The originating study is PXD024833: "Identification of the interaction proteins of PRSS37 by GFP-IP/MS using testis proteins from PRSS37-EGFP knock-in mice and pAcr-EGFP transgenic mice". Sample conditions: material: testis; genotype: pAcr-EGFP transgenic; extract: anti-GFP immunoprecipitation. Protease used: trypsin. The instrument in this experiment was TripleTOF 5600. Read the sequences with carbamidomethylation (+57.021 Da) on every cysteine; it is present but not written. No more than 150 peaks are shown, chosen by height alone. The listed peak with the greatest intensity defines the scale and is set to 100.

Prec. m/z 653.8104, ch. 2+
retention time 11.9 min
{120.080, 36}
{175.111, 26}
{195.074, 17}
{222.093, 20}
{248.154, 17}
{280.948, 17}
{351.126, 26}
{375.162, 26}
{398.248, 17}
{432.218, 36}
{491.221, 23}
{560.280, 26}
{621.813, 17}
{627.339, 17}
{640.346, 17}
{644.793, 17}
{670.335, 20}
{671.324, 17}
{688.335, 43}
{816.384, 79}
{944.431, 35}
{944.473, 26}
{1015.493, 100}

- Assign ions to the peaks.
  120.080 [immonium F] | 432.218 [y3] | 491.221 [b5] | 560.280 [y4] | 644.793 [precursor-H2O++] | 670.335 [y5-H2O] | 671.324 [y5-NH3] | 688.335 [y5] | 816.384 [y6] | 944.473 [y7] | 1015.493 [y8]

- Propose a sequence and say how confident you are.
  SGFAQQQQQER (prob. 99%)

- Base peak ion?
  The ion at m/z 1015.493 is y8, corresponding to the last 8 residues (AQQQQQER), charge 1+.

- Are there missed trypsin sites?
  Zero.

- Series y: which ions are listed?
  y3, y4, y5, y6, y7 and y8.

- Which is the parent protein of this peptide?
  Pericentrin (Pcnt, P48725), residues 379 to 389.